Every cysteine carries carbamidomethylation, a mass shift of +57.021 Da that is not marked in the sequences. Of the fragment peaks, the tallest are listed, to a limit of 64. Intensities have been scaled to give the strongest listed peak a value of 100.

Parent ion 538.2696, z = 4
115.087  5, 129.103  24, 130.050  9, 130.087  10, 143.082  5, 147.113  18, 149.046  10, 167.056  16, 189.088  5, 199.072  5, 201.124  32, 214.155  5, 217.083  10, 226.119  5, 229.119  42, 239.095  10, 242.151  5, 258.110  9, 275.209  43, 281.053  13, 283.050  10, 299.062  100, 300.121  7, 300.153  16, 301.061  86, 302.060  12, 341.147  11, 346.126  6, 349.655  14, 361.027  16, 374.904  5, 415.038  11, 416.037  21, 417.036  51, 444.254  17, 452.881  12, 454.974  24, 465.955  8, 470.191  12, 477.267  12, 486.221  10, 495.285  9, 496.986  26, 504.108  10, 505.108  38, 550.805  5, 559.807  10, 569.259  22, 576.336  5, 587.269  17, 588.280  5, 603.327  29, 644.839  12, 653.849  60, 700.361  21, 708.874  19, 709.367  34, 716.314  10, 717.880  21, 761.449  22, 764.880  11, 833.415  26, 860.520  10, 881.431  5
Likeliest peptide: VEAADTEQTSEEVGKVSDKK (confident, 99%)
Modified residues: none
Elemental formula: C88H148N24O38
Monoisotopic mass: 2149.0386 Da
Precursor mass error: +4.9 ppm
Backbone bonds with an ion: 15 of 19
Order taken from the database: V1-E2, A4-D5, G14-K15, S17-D18
Assigned peaks: {"115.087": "int. AA-28", "129.103": "y1-18", "130.087": "y1-17", "143.082": "int. AA", "147.113": "y1", "189.088": "int. TS", "199.072": "int. DT-18", "201.124": "a2", "217.083": "int. DT", "229.119": "b2", "258.110": "int. EQ", "275.209": "y2", "300.153": "b3", "346.126": "int. DTE", "477.267": "y4", "486.221": "b5", "495.285": "y9(2+)", "550.805": "y10-18(2+)", "559.807": "y10(2+)", "569.259": "b6-18", "576.336": "y5", "587.269": "b6", "603.327": "y11(2+)", "644.839": "y12-18(2+)", "653.849": "y12(2+)", "708.874": "y13-18(2+)", "709.367": "y13-17(2+)", "716.314": "b7", "717.880": "y13(2+)", "761.449": "y7", "860.520": "y8", "881.431": "y16-18(2+)"}

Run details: The sample was sourced from Homo sapiens. Proteolytic enzyme: trypsin. Note that fragmentation was by HCD.